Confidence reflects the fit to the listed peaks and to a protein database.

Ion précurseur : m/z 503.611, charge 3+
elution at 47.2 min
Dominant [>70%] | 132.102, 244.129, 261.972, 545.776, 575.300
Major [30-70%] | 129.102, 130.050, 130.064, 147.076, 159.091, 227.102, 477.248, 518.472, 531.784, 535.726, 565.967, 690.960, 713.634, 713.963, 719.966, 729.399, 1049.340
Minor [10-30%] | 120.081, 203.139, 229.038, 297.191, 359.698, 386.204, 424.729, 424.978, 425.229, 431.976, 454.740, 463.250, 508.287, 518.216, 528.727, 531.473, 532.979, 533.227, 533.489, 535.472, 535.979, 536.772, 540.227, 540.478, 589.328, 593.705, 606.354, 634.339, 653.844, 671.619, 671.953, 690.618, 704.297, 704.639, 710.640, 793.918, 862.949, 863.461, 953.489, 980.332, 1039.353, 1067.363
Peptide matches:
* KLHELNQKWEAL: 0.90
Modified residues: none
Bond coverage: 5 of 11
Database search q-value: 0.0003
Protein match: Spectrin alpha chain, non-erythrocytic 1 (SPTAN1, Q13813)
Position in protein: 864-875
Order not shown by the fragments: K1-E4, L5-Q7, K8-W9
Peak annotations:
* 132.102 = y1
* 159.091 = imm. W
* 203.139 = y2
* 359.698 = b6-NH3++
* 508.287 = b4
* 589.328 = b9++
* 653.844 = b10++
* 863.461 = b7

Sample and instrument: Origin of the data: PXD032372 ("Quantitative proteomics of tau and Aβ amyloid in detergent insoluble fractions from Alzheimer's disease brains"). This one is from Homo sapiens. Conditions of this sample: material: frontal cortex; clinical group: Alzheimer's disease. Enzyme used for proteolysis: Lys-N. MS instrument: Orbitrap Eclipse | fragmentation: HCD.